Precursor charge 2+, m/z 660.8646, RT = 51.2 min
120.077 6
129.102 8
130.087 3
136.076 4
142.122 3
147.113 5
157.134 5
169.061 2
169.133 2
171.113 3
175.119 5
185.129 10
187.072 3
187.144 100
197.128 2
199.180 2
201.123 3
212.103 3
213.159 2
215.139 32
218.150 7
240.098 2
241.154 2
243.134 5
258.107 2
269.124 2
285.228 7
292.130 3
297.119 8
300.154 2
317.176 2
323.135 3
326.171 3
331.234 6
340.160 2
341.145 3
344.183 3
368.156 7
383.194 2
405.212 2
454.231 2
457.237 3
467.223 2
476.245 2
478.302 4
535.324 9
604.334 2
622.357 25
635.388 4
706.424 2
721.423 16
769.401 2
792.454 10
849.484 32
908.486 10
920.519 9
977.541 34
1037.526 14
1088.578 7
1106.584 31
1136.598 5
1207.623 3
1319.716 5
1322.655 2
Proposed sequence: TLEGAGAVSGFLAK
Posterior probability: 0.99
Mods: none; Formula: C59H97N15O19; Calculated mass: 1319.7085 Da; Precursor error: +4.6 ppm; Source protein: IPTL-CTERM protein sorting domain-containing protein (MELA_00855, A0A564ZIL9); Position in protein: 222-235; Residues whose order the peaks leave open: T1-L2
Matched peaks: 187.144 a2, 977.541 y11, 215.139 b2, 849.484 y9, 1106.584 y12, 622.357 y6, 721.423 y7, 185.129 internal-LA, 792.454 y8, 920.519 y10, 535.324 y5, 129.102 y1-H2O, 218.150 y2, 1088.578 y12-H2O, 331.234 y3, 243.134 internal-LE, 157.134 internal-LA-CO, 147.113 y1, 478.302 y4, 292.130 internal-SGF, 326.171 b3-H2O, 187.072 internal-EG, 201.123 y2-NH3, 344.183 b3, 130.087 y1-NH3, 171.113 internal-AV, 197.128 b2-H2O, 405.212 internal-SGFL, 300.154 internal-LEG, 454.231 b5-H2O, 169.061 internal-EG-H2O, 258.107 internal-EGA, 383.194 b4-H2O, 240.098 internal-EGA-H2O

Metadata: Origin (species): Candidatus Methylomirabilis lanthanidiphila. The sample: material: enriched S-layer patches from bioreactor enrichment culture; medium: nitrite mineral medium with methane; extract: S-layer enrichment (SDS boiling, ultracentrifugation). The protease here was trypsin. Instrument = Q Exactive.